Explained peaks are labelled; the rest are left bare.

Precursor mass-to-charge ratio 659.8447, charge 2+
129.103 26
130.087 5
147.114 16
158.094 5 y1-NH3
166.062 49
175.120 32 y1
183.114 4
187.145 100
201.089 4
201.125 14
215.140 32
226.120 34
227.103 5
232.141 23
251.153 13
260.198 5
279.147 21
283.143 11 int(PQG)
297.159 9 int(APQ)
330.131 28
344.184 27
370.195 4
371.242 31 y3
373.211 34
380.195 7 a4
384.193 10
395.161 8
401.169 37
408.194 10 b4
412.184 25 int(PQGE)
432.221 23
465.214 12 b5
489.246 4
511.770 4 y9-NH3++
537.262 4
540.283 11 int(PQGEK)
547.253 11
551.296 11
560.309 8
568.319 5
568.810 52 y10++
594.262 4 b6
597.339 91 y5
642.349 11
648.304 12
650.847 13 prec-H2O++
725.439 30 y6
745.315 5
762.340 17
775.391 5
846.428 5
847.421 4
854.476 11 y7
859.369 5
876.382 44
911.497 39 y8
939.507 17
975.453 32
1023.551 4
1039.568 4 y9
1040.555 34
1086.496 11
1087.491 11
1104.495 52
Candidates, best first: {"[Glu->pyro-Glu]-EAPQGEKPEPVR": "moderate"}
Measured neutral mass: 1317.675 Da

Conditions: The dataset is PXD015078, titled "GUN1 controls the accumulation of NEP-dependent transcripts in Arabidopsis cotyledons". organism=Arabidopsis thaliana. Recorded for this sample: strain: Col-0; genotype: wild type; material: seedlings (cotyledons); treatment: lincomycin; time: 6 days after sowing; extract: soluble protein fraction. enzyme=trypsin. For these measurements the instrument was Q Exactive.